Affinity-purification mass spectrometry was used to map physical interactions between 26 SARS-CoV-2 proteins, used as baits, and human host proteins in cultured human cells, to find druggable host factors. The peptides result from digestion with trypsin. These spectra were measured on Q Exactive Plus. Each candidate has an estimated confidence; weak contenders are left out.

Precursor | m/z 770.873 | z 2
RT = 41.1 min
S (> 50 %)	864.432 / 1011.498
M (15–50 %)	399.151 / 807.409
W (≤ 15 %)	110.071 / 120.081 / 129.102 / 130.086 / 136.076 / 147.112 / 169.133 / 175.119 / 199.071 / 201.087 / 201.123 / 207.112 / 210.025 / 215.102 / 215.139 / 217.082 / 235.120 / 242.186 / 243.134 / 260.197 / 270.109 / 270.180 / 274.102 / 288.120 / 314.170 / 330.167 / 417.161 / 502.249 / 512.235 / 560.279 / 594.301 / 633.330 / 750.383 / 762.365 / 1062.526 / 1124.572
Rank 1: EASEIFGGGVNAFSR
Confidence: confident, 99%
Competing matches: none in contention
Formula: C67H101N19O23 | Bond coverage: 9 of 14 | Residues whose order the peaks leave open: E1-A2, G9-V10, N11-S14
Interpreted peaks:
175.119: y1
594.301: y5
750.383: y7
807.409: y8
864.432: y9
1011.498: y10
1124.572: y11
201.087: b2
288.120: b3
417.161: b4
270.109: b3-H2O
399.151: b4-H2O
512.235: b5-H2O
762.365: p-NH3++
199.071: int(SE-H2O)
215.139: int(EI-CO)
217.082: int(SE)
243.134: int(EI)
330.167: int(SEI)
120.081: imm. F